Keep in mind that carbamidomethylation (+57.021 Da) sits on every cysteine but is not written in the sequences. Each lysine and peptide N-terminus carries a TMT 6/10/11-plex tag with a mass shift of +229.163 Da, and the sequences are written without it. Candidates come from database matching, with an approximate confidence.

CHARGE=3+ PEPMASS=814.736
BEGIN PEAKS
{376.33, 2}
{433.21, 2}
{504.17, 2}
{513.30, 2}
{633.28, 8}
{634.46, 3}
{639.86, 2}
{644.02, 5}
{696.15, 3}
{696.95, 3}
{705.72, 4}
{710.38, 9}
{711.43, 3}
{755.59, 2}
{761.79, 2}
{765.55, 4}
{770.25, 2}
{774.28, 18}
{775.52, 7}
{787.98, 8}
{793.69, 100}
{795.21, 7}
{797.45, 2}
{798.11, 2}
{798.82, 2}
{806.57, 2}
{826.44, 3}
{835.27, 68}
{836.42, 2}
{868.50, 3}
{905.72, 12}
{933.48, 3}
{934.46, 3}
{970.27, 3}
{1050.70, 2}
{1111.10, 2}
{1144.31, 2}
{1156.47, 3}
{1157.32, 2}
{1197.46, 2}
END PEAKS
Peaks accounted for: 504.17 is y2 +QK; 633.28 is y3 +E; 1156.47 is y7; 835.27 is y11++; 644.02 is b9++; 905.72 is b13++; 774.28 is b5 or b11++; 634.46 is y3 isotope; 1157.32 is y7 isotope
Peptide call: NM(ox)APDLRQDFNMMEQK
Assignment confidence: strong, 90%
Mods: oxidation on M2
Molecular formula: C97[13C]8H170N26[15N]2O32S3
Share of listed intensity explained: 38%
Bonds covered: 4 of 15
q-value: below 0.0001
Neutral mass: 2441.186 Da
Order taken from the database: N1-D5, L6-D9, F10-M13, Q15-K16

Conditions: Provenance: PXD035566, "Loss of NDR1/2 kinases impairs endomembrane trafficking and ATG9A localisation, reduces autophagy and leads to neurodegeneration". The specimen is from Mus musculus. Sample conditions: strain: C57BL/6J background; material: hippocampus; time: postnatal day 20; extract: total proteome (phospho-enrichment flow-through), high-pH reversed-phase fraction; tmt mix: 5 control and 5 Ndr1/2 double knockout hippocampi; fraction: high-pH fraction 4. The digest was prepared with trypsin. Acquisition details: instrument Orbitrap Eclipse, fragmentation CID. Fragment m/z values are accurate only to about 0.5.